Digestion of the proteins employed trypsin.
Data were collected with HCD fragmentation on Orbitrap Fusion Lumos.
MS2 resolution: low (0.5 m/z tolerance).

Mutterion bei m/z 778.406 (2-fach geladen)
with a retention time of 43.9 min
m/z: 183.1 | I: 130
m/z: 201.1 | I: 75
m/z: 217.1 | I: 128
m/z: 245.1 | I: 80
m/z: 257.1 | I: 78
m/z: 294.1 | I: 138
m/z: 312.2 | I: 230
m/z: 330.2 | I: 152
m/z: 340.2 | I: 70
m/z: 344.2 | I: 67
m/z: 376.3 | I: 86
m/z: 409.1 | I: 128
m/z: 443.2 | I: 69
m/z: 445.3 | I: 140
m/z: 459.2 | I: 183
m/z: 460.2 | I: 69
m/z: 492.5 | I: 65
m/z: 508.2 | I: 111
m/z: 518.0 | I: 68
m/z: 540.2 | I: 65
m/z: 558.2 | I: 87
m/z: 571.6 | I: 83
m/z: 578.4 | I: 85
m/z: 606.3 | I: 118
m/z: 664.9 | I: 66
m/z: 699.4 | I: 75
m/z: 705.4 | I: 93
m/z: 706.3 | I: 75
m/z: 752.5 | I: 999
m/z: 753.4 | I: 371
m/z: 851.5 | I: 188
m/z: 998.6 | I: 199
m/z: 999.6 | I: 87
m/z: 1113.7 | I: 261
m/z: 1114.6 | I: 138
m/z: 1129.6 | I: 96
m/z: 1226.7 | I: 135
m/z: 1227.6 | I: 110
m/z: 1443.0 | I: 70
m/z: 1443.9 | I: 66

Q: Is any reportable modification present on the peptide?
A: No modifications to list.

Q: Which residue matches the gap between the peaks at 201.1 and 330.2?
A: Delta = 129.1; match: glutamate (E) (residue mass 129.0).

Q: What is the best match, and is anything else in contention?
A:
1. ISELDFVPFVDFK, 99%

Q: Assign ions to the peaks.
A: b2-H2O at 183.1; b2 at 201.1; y2 at 294.1; b3-H2O at 312.2; b3 at 330.2; y3 at 409.1; b4 at 443.2; y4 at 508.2; b5-H2O at 540.2; b5 at 558.2; b6 at 705.4; y6 at 752.5; y6 isotope at 753.4; y7 at 851.5; y8 at 998.6; y8 isotope at 999.6; y9 at 1113.7; y9 isotope at 1114.6; b10-H2O at 1129.6; y10 at 1226.7; y10 isotope at 1227.6

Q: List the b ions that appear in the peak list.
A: b2, b3, b4, b5 and b6.

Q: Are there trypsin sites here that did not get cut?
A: It has none.

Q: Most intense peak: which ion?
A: Peak m/z 752.5 -> y6: the last 6 residues (PFVDFK), charge 1+.

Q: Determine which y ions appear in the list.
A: y2, y3, y4, y6, y7, y8, y9 and y10.